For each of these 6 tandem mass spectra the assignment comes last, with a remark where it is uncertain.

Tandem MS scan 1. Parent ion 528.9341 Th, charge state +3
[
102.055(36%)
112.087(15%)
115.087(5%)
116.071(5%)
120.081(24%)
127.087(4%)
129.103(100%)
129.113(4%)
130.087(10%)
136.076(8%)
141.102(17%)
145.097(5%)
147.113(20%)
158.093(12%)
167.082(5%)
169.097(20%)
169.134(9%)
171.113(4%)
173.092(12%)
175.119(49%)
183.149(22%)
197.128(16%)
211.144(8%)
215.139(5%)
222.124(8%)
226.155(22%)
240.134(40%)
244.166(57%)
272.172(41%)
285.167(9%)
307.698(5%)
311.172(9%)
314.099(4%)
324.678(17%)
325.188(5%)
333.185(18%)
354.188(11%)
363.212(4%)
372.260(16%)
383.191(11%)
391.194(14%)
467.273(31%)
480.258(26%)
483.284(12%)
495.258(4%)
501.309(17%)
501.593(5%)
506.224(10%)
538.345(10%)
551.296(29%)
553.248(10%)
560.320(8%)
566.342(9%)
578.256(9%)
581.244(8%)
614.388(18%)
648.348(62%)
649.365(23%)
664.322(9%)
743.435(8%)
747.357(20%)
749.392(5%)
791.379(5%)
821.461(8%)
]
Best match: RQS(ph)IVTATPAFGTR
Confidence: 0.99
Alternatives: none in contention
Modifications: phosphorylation on S3
Labelled peaks:
[
102.055(36%) (n/a)
112.087(15%) (imm(R-NH3))
115.087(5%) (n/a)
116.071(5%) (n/a)
120.081(24%) (imm(F))
127.087(4%) (n/a)
129.103(100%) (n/a)
129.113(4%) (a1)
130.087(10%) (n/a)
136.076(8%) (n/a)
141.102(17%) (n/a)
145.097(5%) (n/a)
147.113(20%) (n/a)
158.093(12%) (y1-NH3)
167.082(5%) (n/a)
169.097(20%) (n/a)
169.134(9%) (n/a)
171.113(4%) (n/a)
173.092(12%) (n/a)
175.119(49%) (y1)
183.149(22%) (n/a)
197.128(16%) (n/a)
211.144(8%) (n/a)
215.139(5%) (n/a)
222.124(8%) (n/a)
226.155(22%) (n/a)
240.134(40%) (n/a)
244.166(57%) (n/a)
272.172(41%) (n/a)
285.167(9%) (b2)
307.698(5%) (n/a)
311.172(9%) (n/a)
314.099(4%) (n/a)
324.678(17%) (y6²⁺)
325.188(5%) (n/a)
333.185(18%) (y3)
354.188(11%) (b3-H3PO4)
363.212(4%) (n/a)
372.260(16%) (n/a)
383.191(11%) (b6²⁺)
391.194(14%) (n/a)
467.273(31%) (b4-H3PO4)
480.258(26%) (y4)
483.284(12%) (n/a)
495.258(4%) (n/a)
501.309(17%) (n/a)
501.593(5%) (n/a)
506.224(10%) (n/a)
538.345(10%) (n/a)
551.296(29%) (y5)
553.248(10%) (n/a)
560.320(8%) (n/a)
566.342(9%) (b5-H3PO4)
578.256(9%) (n/a)
581.244(8%) (n/a)
614.388(18%) (n/a)
648.348(62%) (y6)
649.365(23%) (n/a)
664.322(9%) (b5)
743.435(8%) (n/a)
747.357(20%) (b6-H2O)
749.392(5%) (y7)
791.379(5%) (n/a)
821.461(8%) (n/a)
]

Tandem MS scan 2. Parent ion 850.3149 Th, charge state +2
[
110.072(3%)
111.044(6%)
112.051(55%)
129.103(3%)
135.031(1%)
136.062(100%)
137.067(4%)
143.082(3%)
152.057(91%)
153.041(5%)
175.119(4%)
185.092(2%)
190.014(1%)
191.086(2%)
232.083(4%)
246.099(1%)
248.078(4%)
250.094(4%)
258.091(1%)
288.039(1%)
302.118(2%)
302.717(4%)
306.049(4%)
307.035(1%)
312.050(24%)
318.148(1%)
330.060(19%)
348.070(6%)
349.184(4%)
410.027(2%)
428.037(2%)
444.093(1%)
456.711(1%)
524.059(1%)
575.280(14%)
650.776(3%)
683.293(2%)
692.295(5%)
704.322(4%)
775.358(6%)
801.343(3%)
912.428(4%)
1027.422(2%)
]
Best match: SMT(ph)TGDDHAEPESSR
Confidence: 0.75
Alternatives: S(ph)MTTGDDHAEPESSR - 0.10
The fragments leave the site open.
Labelled peaks (best match):
[
110.072(3%) (imm(H))
111.044(6%) (n/a)
112.051(55%) (n/a)
129.103(3%) (n/a)
135.031(1%) (n/a)
136.062(100%) (n/a)
137.067(4%) (n/a)
143.082(3%) (n/a)
152.057(91%) (n/a)
153.041(5%) (n/a)
175.119(4%) (y1)
185.092(2%) (n/a)
190.014(1%) (n/a)
191.086(2%) (a2)
232.083(4%) (n/a)
246.099(1%) (n/a)
248.078(4%) (n/a)
250.094(4%) (n/a)
258.091(1%) (n/a)
288.039(1%) (n/a)
302.118(2%) (b3-H3PO4)
302.717(4%) (n/a)
306.049(4%) (n/a)
307.035(1%) (n/a)
312.050(24%) (n/a)
318.148(1%) (n/a)
330.060(19%) (n/a)
348.070(6%) (n/a)
349.184(4%) (y3)
410.027(2%) (n/a)
428.037(2%) (n/a)
444.093(1%) (n/a)
456.711(1%) (y8²⁺)
524.059(1%) (n/a)
575.280(14%) (y5)
650.776(3%) (y12²⁺)
683.293(2%) (n/a)
692.295(5%) (y13-H3PO4²⁺)
704.322(4%) (y6)
775.358(6%) (y7)
801.343(3%) (n/a)
912.428(4%) (y8)
1027.422(2%) (n/a)
]

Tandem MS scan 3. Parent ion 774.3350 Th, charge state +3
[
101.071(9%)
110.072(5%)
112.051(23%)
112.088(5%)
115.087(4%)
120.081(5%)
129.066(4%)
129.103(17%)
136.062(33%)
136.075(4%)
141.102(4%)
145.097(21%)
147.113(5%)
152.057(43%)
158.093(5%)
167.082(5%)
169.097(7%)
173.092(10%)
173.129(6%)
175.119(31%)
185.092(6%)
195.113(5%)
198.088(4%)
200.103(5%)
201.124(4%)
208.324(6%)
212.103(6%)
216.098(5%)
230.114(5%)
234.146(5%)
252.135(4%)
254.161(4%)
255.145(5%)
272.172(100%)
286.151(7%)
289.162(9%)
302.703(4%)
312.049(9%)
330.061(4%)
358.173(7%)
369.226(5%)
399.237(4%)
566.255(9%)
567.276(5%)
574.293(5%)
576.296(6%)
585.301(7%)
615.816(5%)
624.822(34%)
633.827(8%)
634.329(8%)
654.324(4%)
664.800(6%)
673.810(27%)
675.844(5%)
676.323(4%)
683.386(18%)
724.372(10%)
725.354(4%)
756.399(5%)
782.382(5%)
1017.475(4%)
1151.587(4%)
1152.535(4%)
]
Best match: TAGSTRYPNS(ph)LNVQS(ph)PTDPR
Confidence: 0.80
Alternatives: none in contention
Labelled peaks:
[
101.071(9%) (imm(Q))
110.072(5%) (n/a)
112.051(23%) (n/a)
112.088(5%) (imm(R-NH3))
115.087(4%) (n/a)
120.081(5%) (n/a)
129.066(4%) (n/a)
129.103(17%) (n/a)
136.062(33%) (n/a)
136.075(4%) (imm(Y))
141.102(4%) (n/a)
145.097(21%) (a2)
147.113(5%) (n/a)
152.057(43%) (n/a)
158.093(5%) (y1-NH3)
167.082(5%) (n/a)
169.097(7%) (n/a)
173.092(10%) (b2)
173.129(6%) (n/a)
175.119(31%) (y1)
185.092(6%) (n/a)
195.113(5%) (n/a)
198.088(4%) (AGS-H2O internal)
200.103(5%) (n/a)
201.124(4%) (n/a)
208.324(6%) (n/a)
212.103(6%) (b3-H2O)
216.098(5%) (AGS internal)
230.114(5%) (b3)
234.146(5%) (n/a)
252.135(4%) (n/a)
254.161(4%) (y2-H2O)
255.145(5%) (y2-NH3)
272.172(100%) (y2)
286.151(7%) (n/a)
289.162(9%) (n/a)
302.703(4%) (n/a)
312.049(9%) (n/a)
330.061(4%) (n/a)
358.173(7%) (n/a)
369.226(5%) (n/a)
399.237(4%) (n/a)
566.255(9%) (n/a)
567.276(5%) (n/a)
574.293(5%) (b6)
576.296(6%) (n/a)
585.301(7%) (y5)
615.816(5%) (n/a)
624.822(34%) (n/a)
633.827(8%) (n/a)
634.329(8%) (n/a)
654.324(4%) (y6-H3PO4)
664.800(6%) (n/a)
673.810(27%) (n/a)
675.844(5%) (n/a)
676.323(4%) (n/a)
683.386(18%) (n/a)
724.372(10%) (n/a)
725.354(4%) (n/a)
756.399(5%) (n/a)
782.382(5%) (y7-H3PO4)
1017.475(4%) (b10-H3PO4)
1151.587(4%) (n/a)
1152.535(4%) (n/a)
]

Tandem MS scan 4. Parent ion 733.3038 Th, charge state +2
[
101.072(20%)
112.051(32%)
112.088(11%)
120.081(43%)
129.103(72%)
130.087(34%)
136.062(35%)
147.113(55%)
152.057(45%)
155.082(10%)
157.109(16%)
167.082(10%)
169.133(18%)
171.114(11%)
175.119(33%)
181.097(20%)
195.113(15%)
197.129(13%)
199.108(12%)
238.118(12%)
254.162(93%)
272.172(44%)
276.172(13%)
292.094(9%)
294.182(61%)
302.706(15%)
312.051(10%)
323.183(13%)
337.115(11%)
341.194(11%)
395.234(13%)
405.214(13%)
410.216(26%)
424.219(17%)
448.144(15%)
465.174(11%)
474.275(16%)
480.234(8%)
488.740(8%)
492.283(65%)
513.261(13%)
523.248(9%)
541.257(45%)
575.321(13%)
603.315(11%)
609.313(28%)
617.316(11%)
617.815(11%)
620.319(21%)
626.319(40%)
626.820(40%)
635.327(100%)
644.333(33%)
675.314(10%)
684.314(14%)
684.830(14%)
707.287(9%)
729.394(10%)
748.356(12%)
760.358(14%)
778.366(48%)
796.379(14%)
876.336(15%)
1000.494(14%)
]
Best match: RPSS(ph)MPGT(ph)PTFK
Confidence: 0.85
Alternatives: RPS(ph)SMPGT(ph)PTFK - 0.10
The fragments leave the site open.
Modifications: phosphorylation on S4 and phosphorylation on T8
Labelled peaks (best match):
[
101.072(20%) (n/a)
112.051(32%) (n/a)
112.088(11%) (imm(R-NH3))
120.081(43%) (imm(F))
129.103(72%) (y1-H2O)
130.087(34%) (y1-NH3)
136.062(35%) (n/a)
147.113(55%) (y1)
152.057(45%) (n/a)
155.082(10%) (n/a)
157.109(16%) (n/a)
167.082(10%) (n/a)
169.133(18%) (n/a)
171.114(11%) (n/a)
175.119(33%) (n/a)
181.097(20%) (n/a)
195.113(15%) (n/a)
197.129(13%) (n/a)
199.108(12%) (n/a)
238.118(12%) (n/a)
254.162(93%) (b2)
272.172(44%) (n/a)
276.172(13%) (y2-H2O)
292.094(9%) (n/a)
294.182(61%) (y2)
302.706(15%) (n/a)
312.051(10%) (n/a)
323.183(13%) (b3-H2O)
337.115(11%) (n/a)
341.194(11%) (b3)
395.234(13%) (y3)
405.214(13%) (n/a)
410.216(26%) (b4-H3PO4)
424.219(17%) (n/a)
448.144(15%) (n/a)
465.174(11%) (n/a)
474.275(16%) (y4-H2O)
480.234(8%) (n/a)
488.740(8%) (n/a)
492.283(65%) (y4)
513.261(13%) (n/a)
523.248(9%) (n/a)
541.257(45%) (b5-H3PO4)
575.321(13%) (y5-H3PO4)
603.315(11%) (n/a)
609.313(28%) (n/a)
617.316(11%) (n/a)
617.815(11%) (n/a)
620.319(21%) (n/a)
626.319(40%) (n/a)
626.820(40%) (n/a)
635.327(100%) (n/a)
644.333(33%) (n/a)
675.314(10%) (n/a)
684.314(14%) (prec-H3PO4²⁺)
684.830(14%) (n/a)
707.287(9%) (n/a)
729.394(10%) (y7-H3PO4)
748.356(12%) (n/a)
760.358(14%) (n/a)
778.366(48%) (n/a)
796.379(14%) (n/a)
876.336(15%) (n/a)
1000.494(14%) (n/a)
]

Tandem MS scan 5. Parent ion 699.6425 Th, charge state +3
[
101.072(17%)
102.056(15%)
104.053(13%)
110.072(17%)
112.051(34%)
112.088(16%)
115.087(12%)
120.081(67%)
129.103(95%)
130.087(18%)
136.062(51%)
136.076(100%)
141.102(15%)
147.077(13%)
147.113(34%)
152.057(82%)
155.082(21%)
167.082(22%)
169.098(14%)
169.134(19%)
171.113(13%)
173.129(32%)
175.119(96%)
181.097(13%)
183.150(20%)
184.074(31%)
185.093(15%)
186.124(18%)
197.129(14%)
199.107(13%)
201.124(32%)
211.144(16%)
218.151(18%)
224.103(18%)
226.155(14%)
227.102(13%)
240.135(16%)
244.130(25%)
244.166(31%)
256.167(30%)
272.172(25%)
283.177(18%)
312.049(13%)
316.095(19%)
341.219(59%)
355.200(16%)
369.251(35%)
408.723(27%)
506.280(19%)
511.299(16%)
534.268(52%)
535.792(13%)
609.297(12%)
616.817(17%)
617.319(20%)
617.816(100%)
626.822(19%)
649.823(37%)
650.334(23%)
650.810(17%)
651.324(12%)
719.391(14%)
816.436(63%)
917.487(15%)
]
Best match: QGM(ox)TS(ph)PVGYYTPGKPFDR
Confidence: 0.70
Alternatives: QGM(ox)T(ph)SPVGYYTPGKPFDR - 0.15
The fragments leave the site open.
Labelled peaks (best match):
[
101.072(17%) (a1)
102.056(15%) (n/a)
104.053(13%) (imm(M))
110.072(17%) (n/a)
112.051(34%) (n/a)
112.088(16%) (imm(R-NH3))
115.087(12%) (n/a)
120.081(67%) (imm(F))
129.103(95%) (n/a)
130.087(18%) (n/a)
136.062(51%) (n/a)
136.076(100%) (imm(Y))
141.102(15%) (n/a)
147.077(13%) (n/a)
147.113(34%) (n/a)
152.057(82%) (n/a)
155.082(21%) (n/a)
167.082(22%) (n/a)
169.098(14%) (n/a)
169.134(19%) (n/a)
171.113(13%) (n/a)
173.129(32%) (n/a)
175.119(96%) (y1)
181.097(13%) (n/a)
183.150(20%) (n/a)
184.074(31%) (n/a)
185.093(15%) (n/a)
186.124(18%) (n/a)
197.129(14%) (n/a)
199.107(13%) (n/a)
201.124(32%) (n/a)
211.144(16%) (n/a)
218.151(18%) (n/a)
224.103(18%) (n/a)
226.155(14%) (n/a)
227.102(13%) (n/a)
240.135(16%) (n/a)
244.130(25%) (n/a)
244.166(31%) (n/a)
256.167(30%) (n/a)
272.172(25%) (n/a)
283.177(18%) (PGK internal)
312.049(13%) (n/a)
316.095(19%) (b3-NH3)
341.219(59%) (n/a)
355.200(16%) (n/a)
369.251(35%) (n/a)
408.723(27%) (y7²⁺)
506.280(19%) (n/a)
511.299(16%) (n/a)
534.268(52%) (y4)
535.792(13%) (n/a)
609.297(12%) (n/a)
616.817(17%) (n/a)
617.319(20%) (n/a)
617.816(100%) (n/a)
626.822(19%) (n/a)
649.823(37%) (n/a)
650.334(23%) (n/a)
650.810(17%) (n/a)
651.324(12%) (n/a)
719.391(14%) (y6)
816.436(63%) (y7)
917.487(15%) (y8)
]

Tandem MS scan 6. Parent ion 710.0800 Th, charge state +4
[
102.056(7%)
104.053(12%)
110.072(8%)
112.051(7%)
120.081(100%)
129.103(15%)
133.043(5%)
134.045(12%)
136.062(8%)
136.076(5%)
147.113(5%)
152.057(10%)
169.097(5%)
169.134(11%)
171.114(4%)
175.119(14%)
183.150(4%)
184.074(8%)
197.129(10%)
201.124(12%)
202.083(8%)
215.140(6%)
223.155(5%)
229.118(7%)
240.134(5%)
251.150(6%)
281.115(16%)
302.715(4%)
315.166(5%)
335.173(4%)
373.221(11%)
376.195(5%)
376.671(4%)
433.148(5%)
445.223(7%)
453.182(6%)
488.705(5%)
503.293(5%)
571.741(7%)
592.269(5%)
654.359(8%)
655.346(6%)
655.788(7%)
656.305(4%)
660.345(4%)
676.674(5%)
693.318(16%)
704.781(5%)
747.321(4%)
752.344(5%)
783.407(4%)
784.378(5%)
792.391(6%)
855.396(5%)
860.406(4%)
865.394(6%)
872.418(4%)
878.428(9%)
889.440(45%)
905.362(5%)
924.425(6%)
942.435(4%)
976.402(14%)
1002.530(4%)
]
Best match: RGS(ph)HATSGAAPS(ph)PAISNILPVTSESNR
Confidence: 0.35
Alternatives: RGSHATS(ph)GAAPS(ph)PAISNILPVTSESNR - 0.30; RGSHAT(ph)SGAAPS(ph)PAISNILPVTSESNR - 0.20
The fragments leave the site open.
Labelled peaks (best match):
[
102.056(7%) (imm(E))
104.053(12%) (n/a)
110.072(8%) (imm(H))
112.051(7%) (n/a)
120.081(100%) (n/a)
129.103(15%) (n/a)
133.043(5%) (n/a)
134.045(12%) (n/a)
136.062(8%) (n/a)
136.076(5%) (n/a)
147.113(5%) (n/a)
152.057(10%) (n/a)
169.097(5%) (n/a)
169.134(11%) (n/a)
171.114(4%) (n/a)
175.119(14%) (y1)
183.150(4%) (n/a)
184.074(8%) (n/a)
197.129(10%) (n/a)
201.124(12%) (n/a)
202.083(8%) (n/a)
215.140(6%) (n/a)
223.155(5%) (n/a)
229.118(7%) (n/a)
240.134(5%) (AAP internal)
251.150(6%) (n/a)
281.115(16%) (n/a)
302.715(4%) (n/a)
315.166(5%) (ISN internal)
335.173(4%) (n/a)
373.221(11%) (n/a)
376.195(5%) (y3)
376.671(4%) (n/a)
433.148(5%) (APS(ph)P internal)
445.223(7%) (y8²⁺)
453.182(6%) (b9²⁺)
488.705(5%) (b10²⁺)
503.293(5%) (n/a)
571.741(7%) (b12-H3PO4²⁺)
592.269(5%) (y5)
654.359(8%) (n/a)
655.346(6%) (n/a)
655.788(7%) (b14-H3PO4²⁺)
656.305(4%) (n/a)
660.345(4%) (n/a)
676.674(5%) (n/a)
693.318(16%) (y6)
704.781(5%) (b14²⁺)
747.321(4%) (n/a)
752.344(5%) (n/a)
783.407(4%) (n/a)
784.378(5%) (n/a)
792.391(6%) (y7)
855.396(5%) (n/a)
860.406(4%) (n/a)
865.394(6%) (n/a)
872.418(4%) (y8-NH3)
878.428(9%) (b10-H3PO4)
889.440(45%) (y8)
905.362(5%) (b9)
924.425(6%) (n/a)
942.435(4%) (n/a)
976.402(14%) (b10)
1002.530(4%) (y9)
]

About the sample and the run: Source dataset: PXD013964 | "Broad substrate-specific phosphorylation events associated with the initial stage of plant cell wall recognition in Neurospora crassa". The sample originates from Neurospora crassa. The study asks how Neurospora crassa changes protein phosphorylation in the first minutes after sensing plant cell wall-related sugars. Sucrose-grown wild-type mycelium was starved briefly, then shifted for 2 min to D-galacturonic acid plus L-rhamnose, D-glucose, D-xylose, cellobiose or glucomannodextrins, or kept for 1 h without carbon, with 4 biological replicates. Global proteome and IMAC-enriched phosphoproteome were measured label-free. The protein sample was treated with trypsin for digestion. What were the spectra measured on? Q Exactive.